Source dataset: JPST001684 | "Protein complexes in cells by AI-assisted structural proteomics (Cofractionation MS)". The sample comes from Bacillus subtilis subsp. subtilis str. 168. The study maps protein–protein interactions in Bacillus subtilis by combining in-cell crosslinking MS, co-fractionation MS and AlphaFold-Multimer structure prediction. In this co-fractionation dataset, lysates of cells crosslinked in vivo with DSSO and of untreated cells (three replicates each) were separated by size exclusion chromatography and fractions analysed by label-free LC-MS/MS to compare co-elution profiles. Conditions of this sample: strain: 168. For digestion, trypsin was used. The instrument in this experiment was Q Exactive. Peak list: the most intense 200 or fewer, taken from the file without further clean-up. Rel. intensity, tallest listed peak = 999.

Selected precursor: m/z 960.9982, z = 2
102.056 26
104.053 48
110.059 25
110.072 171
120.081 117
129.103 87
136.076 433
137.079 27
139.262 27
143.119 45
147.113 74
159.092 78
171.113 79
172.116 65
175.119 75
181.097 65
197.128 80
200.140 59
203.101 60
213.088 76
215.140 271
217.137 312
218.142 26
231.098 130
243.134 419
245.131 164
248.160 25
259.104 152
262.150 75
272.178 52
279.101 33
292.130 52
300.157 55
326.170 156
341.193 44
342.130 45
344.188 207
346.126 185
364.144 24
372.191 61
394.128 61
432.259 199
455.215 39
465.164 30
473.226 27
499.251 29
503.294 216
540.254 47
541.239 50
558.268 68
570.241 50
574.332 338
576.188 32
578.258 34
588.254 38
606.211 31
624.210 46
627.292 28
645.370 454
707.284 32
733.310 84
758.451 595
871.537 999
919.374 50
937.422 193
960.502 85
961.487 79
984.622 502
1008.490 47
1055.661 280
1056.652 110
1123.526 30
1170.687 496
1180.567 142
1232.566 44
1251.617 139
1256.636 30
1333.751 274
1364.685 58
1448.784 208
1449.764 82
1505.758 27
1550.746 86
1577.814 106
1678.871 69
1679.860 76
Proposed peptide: LETEDYDAIILAAAGLSR
Match confidence: almost certain, 99%
Mods: none; Monoisotopic mass: 1919.9840 Da; Error: -1.1 ppm; Share of listed intensity explained: 66%; Bonds covered: 15 of 17; Protein match: Porphobilinogen deaminase (hemC, P16616); Residues: 158-175; Taxon: Bacillus subtilis; Neutral mass: 1919.982 Da
Ions assigned: immonium E at 102.056; immonium Y at 136.076; immonium Y M+1 at 137.079; internal-GL-CO at 143.119; internal-GL at 171.113; y1 at 175.119; internal-ET-CO at 203.101; internal-ET-H2O at 213.088; a2 at 215.140; internal-ET at 231.098; b2 at 243.134; y2 at 262.150; internal-DY at 279.101; internal-DAI at 300.157; b3-H2O at 326.170; internal-TED at 346.126; internal-DYD at 394.128; y4 at 432.259; b4-H2O at 455.215; internal-DYDA at 465.164; b4 at 473.226; y5 at 503.294; b5-H2O at 570.241; y6 at 574.332; b5 at 588.254; y7 at 645.370; b6-H2O at 733.310; y8 at 758.451; y9 at 871.537; b8-H2O at 919.374; y10 at 984.622; y11 at 1055.661; y12 at 1170.687; y13 at 1333.751; y14 at 1448.784; y15 at 1577.814; y16 at 1678.871